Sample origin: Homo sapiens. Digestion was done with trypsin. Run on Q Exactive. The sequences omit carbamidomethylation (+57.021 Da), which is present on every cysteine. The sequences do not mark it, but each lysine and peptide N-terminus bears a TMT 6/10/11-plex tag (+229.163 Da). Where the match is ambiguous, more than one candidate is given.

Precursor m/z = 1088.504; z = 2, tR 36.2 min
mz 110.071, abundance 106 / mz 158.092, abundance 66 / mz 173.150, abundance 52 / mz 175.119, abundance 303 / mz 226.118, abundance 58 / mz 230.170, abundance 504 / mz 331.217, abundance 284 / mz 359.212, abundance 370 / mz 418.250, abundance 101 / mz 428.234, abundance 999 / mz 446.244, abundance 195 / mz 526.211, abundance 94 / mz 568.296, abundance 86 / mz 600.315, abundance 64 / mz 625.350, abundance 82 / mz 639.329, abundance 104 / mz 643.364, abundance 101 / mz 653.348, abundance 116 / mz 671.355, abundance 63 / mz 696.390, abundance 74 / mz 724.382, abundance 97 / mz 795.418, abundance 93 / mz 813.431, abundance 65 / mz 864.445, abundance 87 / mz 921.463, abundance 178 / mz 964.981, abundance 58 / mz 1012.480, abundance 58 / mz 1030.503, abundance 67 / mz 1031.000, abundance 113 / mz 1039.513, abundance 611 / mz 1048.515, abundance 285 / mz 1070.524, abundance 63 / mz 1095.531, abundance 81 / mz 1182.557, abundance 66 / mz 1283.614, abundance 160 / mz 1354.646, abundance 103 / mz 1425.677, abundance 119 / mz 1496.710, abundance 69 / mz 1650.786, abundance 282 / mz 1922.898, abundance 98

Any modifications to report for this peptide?
Yes, it is modified: phosphorylation on S2.

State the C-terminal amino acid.
Arginine (R).

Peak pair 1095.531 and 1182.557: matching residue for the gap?
Gap of 87.026 observed, consistent with residue mass 87.032 for serine (S).

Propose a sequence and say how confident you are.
{"ES(+79.97)PGAAATSSSGPQAQQHR": 0.99}

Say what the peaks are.
110.071 -> immonium H; 158.092 -> y1-NH3; 175.119 -> y1; 226.118 -> internal PQ; 230.170 -> whole tag; 331.217 -> a1; 359.212 -> b1; 428.234 -> b2-H3PO4; 526.211 -> b2; 568.296 -> y4; 639.329 -> y5; 653.348 -> b5-H3PO4; 724.382 -> b6-H3PO4; 795.418 -> b7-H3PO4; 864.445 -> y7; 921.463 -> y8; 1039.513 -> precursor-H3PO4^2+; 1070.524 -> b10-H3PO4; 1095.531 -> y10; 1182.557 -> y11; 1283.614 -> y12; 1354.646 -> y13; 1425.677 -> y14; 1496.710 -> y15; 1650.786 -> y17

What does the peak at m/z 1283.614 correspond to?
m/z 1283.614: y12, the last 12 residues (TSSSGPQAQQHR), charge 1+.

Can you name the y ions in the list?
y1, y4, y5, y7, y8, y10, y11, y12, y13, y14, y15 and y17.

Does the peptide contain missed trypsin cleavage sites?
There are none.

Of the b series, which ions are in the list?
b1 and b2.